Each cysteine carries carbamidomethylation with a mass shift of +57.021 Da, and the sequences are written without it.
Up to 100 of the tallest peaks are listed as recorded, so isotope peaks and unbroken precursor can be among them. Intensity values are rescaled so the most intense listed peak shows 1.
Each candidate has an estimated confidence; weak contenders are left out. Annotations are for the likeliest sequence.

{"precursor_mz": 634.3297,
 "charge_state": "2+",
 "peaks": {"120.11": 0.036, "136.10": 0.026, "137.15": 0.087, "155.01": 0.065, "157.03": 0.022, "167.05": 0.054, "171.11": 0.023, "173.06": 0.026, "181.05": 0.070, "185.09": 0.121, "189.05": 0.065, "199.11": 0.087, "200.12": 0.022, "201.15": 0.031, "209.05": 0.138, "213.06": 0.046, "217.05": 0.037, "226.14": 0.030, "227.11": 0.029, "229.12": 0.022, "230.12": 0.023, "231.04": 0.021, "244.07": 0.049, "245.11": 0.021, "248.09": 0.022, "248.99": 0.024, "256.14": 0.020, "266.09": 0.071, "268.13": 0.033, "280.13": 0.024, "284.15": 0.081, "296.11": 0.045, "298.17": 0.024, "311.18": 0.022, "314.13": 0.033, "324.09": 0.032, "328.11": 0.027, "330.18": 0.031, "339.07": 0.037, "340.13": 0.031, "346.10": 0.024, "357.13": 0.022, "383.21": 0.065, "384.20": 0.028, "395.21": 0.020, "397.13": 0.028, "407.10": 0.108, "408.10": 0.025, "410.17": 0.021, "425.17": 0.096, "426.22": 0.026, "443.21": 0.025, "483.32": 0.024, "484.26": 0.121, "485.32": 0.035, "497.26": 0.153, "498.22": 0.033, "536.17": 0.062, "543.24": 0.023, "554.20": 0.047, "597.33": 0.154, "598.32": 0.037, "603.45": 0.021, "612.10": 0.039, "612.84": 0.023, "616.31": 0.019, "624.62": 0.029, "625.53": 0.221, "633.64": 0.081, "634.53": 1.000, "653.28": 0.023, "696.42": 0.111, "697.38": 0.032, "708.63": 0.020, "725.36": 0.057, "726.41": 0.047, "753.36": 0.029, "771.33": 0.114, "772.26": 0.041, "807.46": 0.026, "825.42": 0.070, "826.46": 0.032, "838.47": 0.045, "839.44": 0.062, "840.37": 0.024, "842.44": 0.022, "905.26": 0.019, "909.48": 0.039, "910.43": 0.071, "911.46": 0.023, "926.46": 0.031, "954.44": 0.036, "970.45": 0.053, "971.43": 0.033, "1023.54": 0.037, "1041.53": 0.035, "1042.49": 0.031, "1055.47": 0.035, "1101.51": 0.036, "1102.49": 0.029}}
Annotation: 137.15 y1-H2O, 155.01 y1, 199.11 a2, 209.05 b2-H2O, 227.11 b2, 266.09 y2-H2O, 284.15 y2, 314.13 a3, 324.09 b3-H2O, 383.21 y3, 425.17 b4-H2O, 426.22 b4-H2O isotope, 443.21 b4, 484.26 y4, 485.32 y4 isotope, 554.20 b5-H2O, 597.33 y5, 598.32 y5 isotope, 625.53 prec-H2O++, 653.28 b6-H2O, 696.42 y6, 697.38 y6 isotope, 807.46 y7-H2O, 825.42 y7, 826.46 y7 isotope, 909.48 y8-NH3, 926.46 y8, 1023.54 y9-H2O, 1041.53 y9
Candidate: EPDTEVITVEK[Label:13C(6)15N(2)]
Probability: 0.99
Modified residues: a heavy SILAC label on K11; Monoisotopic mass: 1266.6435 Da; Precursor error: +1.1 ppm; Backbone bonds with an ion: 9 of 10

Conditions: The biological material was derived from Homo sapiens. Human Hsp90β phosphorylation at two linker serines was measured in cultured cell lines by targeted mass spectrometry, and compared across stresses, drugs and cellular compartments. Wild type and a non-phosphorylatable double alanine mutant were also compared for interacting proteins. Spectrometer: Orbitrap Fusion. Fragment m/z values are accurate only to about 0.5.